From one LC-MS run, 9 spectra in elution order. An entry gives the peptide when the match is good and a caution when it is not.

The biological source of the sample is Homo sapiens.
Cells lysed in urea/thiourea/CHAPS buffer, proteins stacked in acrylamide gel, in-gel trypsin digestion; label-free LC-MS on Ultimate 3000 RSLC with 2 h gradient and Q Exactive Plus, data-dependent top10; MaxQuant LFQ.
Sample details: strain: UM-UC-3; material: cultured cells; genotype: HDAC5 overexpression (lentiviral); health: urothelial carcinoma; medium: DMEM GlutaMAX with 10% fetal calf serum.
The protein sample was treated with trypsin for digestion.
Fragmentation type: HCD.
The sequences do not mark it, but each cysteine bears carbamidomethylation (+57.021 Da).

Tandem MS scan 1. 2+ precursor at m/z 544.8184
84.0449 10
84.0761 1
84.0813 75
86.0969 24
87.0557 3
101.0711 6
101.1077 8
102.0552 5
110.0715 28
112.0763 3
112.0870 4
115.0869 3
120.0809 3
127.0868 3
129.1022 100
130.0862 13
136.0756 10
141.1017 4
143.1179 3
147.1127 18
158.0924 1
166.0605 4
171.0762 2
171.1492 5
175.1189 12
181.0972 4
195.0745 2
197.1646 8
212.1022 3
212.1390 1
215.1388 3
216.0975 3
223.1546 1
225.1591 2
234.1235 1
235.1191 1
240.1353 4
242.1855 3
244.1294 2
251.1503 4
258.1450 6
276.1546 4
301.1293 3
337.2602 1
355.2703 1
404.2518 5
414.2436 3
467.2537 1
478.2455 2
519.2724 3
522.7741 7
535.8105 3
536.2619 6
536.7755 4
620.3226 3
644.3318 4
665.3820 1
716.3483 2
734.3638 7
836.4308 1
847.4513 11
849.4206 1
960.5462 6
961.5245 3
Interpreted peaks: 147.1127 (y1 +K) | 276.1546 (y2 +E) | 404.2518 (y3 +K) | 519.2724 (y4 +D) | 620.3226 (y5 +T) | 734.3638 (y6 +N) | 847.4513 (y7 +I) | 960.5462 (y8 +L) | 242.1855 (b2 +KL) | 355.2703 (b3 +I) | 129.1022 (y1-H2O) | 130.0862 (y1-NH3) | 258.1450 (y2-H2O) | 716.3483 (y6-H2O) | 225.1591 (b2-NH3) | 337.2602 (b3-H2O) | 101.1077 (a1) | 535.8105 (precursor-H2O^2) | 84.0449 (imm E-H2O) | 84.0813 (imm K-NH3) | 86.0969 (imm L/I) | 87.0557 (imm N) | 102.0552 (imm E)
Putative peptide: KLINTDKEK
P(correct): 0.99

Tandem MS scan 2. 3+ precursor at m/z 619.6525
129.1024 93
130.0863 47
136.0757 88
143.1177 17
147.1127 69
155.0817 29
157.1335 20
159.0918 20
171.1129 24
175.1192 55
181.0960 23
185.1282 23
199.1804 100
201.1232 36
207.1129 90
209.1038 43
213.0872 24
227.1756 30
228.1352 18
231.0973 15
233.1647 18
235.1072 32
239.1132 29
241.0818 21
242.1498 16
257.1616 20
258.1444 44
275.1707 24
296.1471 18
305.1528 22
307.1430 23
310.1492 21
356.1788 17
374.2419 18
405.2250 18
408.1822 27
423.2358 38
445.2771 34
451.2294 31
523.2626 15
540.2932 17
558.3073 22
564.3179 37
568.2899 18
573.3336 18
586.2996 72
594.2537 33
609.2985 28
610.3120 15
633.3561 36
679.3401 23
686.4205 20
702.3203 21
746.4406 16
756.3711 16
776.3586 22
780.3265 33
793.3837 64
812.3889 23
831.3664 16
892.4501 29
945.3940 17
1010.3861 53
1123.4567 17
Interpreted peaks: 147.1127 (y1 +K) | 275.1707 (y2 +Q) | 374.2419 (y3 +V) | 445.2771 (y4 +A) | 573.3336 (y5 +Q) | 686.4205 (y6 +L) | 209.1038 (b2 +HA) | 310.1492 (b3 +T) | 423.2358 (b4 +I) | 586.2996 (b5 +Y) | 129.1024 (y1-H2O) | 130.0863 (y1-NH3) | 257.1616 (y2-H2O) | 258.1444 (y2-NH3) | 405.2250 (b4-H2O) | 568.2899 (b5-H2O) | 558.3073 (a5) | 136.0757 (imm Y)
Putative peptide: HATIYPTEEELQAVQK
P(correct): 0.99

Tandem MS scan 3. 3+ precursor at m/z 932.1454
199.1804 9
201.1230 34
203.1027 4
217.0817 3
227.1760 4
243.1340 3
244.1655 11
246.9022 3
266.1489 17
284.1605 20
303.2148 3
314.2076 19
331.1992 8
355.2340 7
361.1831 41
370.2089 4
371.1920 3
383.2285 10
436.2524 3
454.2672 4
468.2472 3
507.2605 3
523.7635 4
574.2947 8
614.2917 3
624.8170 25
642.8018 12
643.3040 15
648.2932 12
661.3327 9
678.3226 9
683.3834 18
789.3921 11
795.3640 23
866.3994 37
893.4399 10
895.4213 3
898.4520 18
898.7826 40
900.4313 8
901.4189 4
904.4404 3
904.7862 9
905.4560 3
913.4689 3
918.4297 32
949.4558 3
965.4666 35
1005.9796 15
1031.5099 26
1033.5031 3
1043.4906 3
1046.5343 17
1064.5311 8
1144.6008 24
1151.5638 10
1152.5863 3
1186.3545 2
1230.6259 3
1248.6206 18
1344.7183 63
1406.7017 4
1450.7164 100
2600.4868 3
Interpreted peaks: none made
Putative peptide: no confident match

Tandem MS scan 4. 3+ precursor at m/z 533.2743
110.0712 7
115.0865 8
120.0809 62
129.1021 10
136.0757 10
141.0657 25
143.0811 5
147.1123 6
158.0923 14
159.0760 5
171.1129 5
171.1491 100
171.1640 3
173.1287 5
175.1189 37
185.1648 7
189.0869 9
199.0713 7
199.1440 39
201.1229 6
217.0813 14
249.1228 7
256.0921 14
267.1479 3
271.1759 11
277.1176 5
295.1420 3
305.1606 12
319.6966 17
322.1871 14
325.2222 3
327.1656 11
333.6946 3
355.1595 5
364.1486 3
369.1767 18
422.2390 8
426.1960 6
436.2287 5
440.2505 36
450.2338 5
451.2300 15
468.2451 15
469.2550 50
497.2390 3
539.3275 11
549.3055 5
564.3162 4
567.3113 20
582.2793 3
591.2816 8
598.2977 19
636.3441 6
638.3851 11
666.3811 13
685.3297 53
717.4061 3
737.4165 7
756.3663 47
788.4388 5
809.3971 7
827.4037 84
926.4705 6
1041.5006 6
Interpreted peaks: none made
Putative peptide: unassigned

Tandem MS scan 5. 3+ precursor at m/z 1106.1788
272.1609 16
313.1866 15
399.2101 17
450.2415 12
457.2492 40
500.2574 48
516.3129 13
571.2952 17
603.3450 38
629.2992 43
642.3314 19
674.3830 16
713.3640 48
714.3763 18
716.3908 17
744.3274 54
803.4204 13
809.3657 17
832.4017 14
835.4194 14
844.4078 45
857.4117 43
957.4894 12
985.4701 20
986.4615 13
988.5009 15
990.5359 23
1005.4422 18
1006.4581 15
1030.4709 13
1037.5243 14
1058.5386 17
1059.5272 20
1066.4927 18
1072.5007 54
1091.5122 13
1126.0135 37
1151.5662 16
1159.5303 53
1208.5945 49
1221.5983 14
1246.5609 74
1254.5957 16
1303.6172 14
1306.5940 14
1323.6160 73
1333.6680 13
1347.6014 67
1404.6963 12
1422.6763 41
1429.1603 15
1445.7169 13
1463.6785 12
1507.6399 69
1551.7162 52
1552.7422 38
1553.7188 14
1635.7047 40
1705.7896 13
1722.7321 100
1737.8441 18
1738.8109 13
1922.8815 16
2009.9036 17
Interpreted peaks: 399.2101 (y3 +SHR) | 500.2574 (y4 +T) | 629.2992 (y5 +E) | 744.3274 (y6 +D) | 857.4117 (y7 +L) | 985.4701 (y8 +Q) | 1072.5007 (y9 +S) | 1159.5303 (y10 +S) | 1246.5609 (y11 +S) | 1347.6014 (y12 +T) | 1507.6399 (y13 +C) | 1635.7047 (y14 +Q) | 1722.7321 (y15 +S) | 2009.9036 (y18 +SSI) | 1005.4422 (y18^2) | 1126.0135 (y21^2 +AGL) | 1254.5957 (y24^2 +SGI) | 1429.1603 (y27^2 +SFD) | 272.1609 (b3 +IGT) | 809.3657 (b8) | 1066.4927 (b11 +SGI)
Putative peptide: IGTSTSFDSGIAGLSSISQCTSSSQLDETSHR
P(correct): 0.99

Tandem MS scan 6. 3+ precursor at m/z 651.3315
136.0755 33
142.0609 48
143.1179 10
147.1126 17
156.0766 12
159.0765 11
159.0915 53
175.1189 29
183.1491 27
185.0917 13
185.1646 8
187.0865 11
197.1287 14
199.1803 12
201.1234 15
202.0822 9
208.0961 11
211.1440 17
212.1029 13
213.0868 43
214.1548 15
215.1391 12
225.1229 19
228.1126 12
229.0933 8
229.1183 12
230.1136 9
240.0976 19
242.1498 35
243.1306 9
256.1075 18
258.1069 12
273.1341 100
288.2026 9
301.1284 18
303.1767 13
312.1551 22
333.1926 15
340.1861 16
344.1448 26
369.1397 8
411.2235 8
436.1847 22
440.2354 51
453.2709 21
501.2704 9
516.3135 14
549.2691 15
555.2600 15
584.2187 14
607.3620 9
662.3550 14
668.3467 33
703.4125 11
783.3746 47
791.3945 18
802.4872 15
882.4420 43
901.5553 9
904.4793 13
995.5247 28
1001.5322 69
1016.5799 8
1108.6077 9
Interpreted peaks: 175.1189 (y1 +R) | 303.1767 (y2 +Q) | 440.2354 (y3 +H) | 555.2600 (y4 +D) | 668.3467 (y5 +L) | 783.3746 (y6 +D) | 882.4420 (y7 +V) | 995.5247 (y8 +L) | 1108.6077 (y9 +L) | 243.1306 (b2 +LE) | 225.1229 (b2-H2O) | 215.1391 (a2) | 344.1448 (int LDD)
Putative peptide: LEEELDDLLVDLDHQR
P(correct): 0.90

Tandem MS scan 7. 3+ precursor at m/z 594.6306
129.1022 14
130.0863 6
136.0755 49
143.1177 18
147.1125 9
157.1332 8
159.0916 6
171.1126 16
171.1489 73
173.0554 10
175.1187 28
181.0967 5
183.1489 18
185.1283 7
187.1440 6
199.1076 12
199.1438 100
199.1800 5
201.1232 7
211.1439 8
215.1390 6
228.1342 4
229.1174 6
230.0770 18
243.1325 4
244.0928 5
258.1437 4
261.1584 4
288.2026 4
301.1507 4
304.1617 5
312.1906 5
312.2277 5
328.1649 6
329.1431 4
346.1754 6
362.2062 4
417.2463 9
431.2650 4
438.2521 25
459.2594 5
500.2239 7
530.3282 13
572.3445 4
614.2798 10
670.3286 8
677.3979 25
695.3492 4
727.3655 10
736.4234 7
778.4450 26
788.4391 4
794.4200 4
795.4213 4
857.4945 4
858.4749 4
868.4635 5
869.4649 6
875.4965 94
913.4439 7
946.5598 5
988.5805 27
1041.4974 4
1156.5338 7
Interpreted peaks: 175.1187 (y1 +R) | 614.2798 (y5) | 727.3655 (y6 +I) | 913.4439 (y7 +W) | 1041.4974 (y8 +Q) | 1156.5338 (y9 +D) | 173.0554 (b2 +DG) | 230.0770 (b3 +G) | 329.1431 (b4 +V) | 301.1507 (a4) | 159.0916 (imm W)
Putative peptide: DGGVAIIDQWICAHAR
P(correct): 0.90

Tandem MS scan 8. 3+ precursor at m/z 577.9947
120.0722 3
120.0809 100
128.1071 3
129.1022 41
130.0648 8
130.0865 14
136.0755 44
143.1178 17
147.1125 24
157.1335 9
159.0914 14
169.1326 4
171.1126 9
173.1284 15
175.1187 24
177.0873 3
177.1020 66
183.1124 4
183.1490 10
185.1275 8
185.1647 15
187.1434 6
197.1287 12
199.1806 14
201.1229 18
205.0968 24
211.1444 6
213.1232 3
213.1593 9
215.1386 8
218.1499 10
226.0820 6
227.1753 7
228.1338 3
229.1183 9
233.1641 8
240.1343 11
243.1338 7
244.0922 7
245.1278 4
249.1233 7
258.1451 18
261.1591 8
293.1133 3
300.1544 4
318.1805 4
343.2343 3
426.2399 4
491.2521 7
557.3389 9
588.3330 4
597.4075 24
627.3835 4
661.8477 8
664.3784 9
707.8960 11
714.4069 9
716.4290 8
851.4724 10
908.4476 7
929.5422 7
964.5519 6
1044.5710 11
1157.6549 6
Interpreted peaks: 147.1125 (y1 +K) | 218.1499 (y2 +A) | 588.3330 (y5 +QEL) | 716.4290 (y6 +K) | 929.5422 (y8 +NV) | 1044.5710 (y9 +D) | 1157.6549 (y10 +L) | 664.3784 (y12^2 +GL) | 707.8960 (y13^2 +S) | 205.0968 (b2 +GF) | 318.1805 (b3 +L) | 129.1022 (y1-H2O) | 130.0865 (y1-NH3) | 201.1229 (y2-NH3) | 177.1020 (a2) | 240.1343 (int LSG-H2O) | 258.1451 (int LSG) | 120.0809 (imm F)
Putative peptide: GFLSGLLDNVKQELAK
P(correct): 0.99

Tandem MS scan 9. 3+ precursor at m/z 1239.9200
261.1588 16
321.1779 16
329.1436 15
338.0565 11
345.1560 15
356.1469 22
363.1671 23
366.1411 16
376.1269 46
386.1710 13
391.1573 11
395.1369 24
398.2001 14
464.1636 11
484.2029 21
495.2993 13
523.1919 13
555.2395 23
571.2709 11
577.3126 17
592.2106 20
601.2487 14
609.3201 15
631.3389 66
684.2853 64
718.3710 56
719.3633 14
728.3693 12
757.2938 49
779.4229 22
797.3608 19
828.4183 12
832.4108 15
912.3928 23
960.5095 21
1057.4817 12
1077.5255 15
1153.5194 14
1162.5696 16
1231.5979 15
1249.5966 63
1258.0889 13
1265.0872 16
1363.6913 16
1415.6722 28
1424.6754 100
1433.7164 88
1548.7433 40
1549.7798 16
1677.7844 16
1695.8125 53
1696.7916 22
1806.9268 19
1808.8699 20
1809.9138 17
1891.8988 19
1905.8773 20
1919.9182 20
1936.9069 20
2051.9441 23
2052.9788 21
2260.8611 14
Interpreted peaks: 321.1779 (y3 +SSK) | 631.3389 (y6 +PNV) | 718.3710 (y7 +S) | 832.4108 (y8 +N) | 960.5095 (y9 +K) | 1162.5696 (y11 +SD) | 1249.5966 (y12 +S) | 1433.7164 (y14 +AL) | 1548.7433 (y15 +D) | 1695.8125 (y16 +F) | 1424.6754 (y26^2) | 395.1369 (b3 +SFC) | 757.2938 (b6 +SQF) | 1231.5979 (y12-H2O) | 1919.9182 (y18-NH3) | 1415.6722 (y26-H2O^2) | 592.2106 (b5-H2O) | 261.1588 (int FL) | 329.1436 (int EQA) | 345.1560 (int SQF-H2O) | 356.1469 (int PEE) | 363.1671 (int SQF) | 376.1269 (int CSQ) | 398.2001 (int SPNV) | 484.2029 (int PEEQ) | 523.1919 (int FCSQ) | 555.2395 (int PEEQA) | 684.2853 (int PEEQAE)
Putative peptide: SFCSQFLPEEQAEIDQLFDALSSDKNSPNVSSK
P(correct): 0.90